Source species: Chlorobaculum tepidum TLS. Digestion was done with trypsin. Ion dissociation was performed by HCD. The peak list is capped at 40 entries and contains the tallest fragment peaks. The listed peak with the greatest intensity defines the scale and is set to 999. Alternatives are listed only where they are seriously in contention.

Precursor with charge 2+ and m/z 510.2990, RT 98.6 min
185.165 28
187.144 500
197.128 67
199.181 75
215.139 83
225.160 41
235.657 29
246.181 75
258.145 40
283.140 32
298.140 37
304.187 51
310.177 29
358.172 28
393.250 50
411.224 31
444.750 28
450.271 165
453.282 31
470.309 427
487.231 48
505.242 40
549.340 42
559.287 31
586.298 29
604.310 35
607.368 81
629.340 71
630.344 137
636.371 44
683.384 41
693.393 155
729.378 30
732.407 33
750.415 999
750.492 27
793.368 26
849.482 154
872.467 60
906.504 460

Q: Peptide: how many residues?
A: The peptide has 11 residues.

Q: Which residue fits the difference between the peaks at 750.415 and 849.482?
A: The gap is 99.067, which matches valine (V), residue mass 99.068.

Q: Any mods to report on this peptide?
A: No, none to report.

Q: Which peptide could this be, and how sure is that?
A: {"LGVGGSVGFVK": 0.99}

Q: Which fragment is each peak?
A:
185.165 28 none
187.144 500 none
197.128 67 none
199.181 75 none
215.139 83 none
225.160 41 none
235.657 29 none
246.181 75 y2
258.145 40 none
283.140 32 none
298.140 37 none
304.187 51 none
310.177 29 y6-17^2
358.172 28 none
393.250 50 y3
411.224 31 none
444.750 28 y10-18^2
450.271 165 y4
453.282 31 none
470.309 427 none
487.231 48 none
505.242 40 none
549.340 42 y5
559.287 31 none
586.298 29 none
604.310 35 none
607.368 81 none
629.340 71 none
630.344 137 none
636.371 44 y6
683.384 41 none
693.393 155 y7
729.378 30 none
732.407 33 y8-18
750.415 999 y8
750.492 27 none
793.368 26 none
849.482 154 y9
872.467 60 none
906.504 460 y10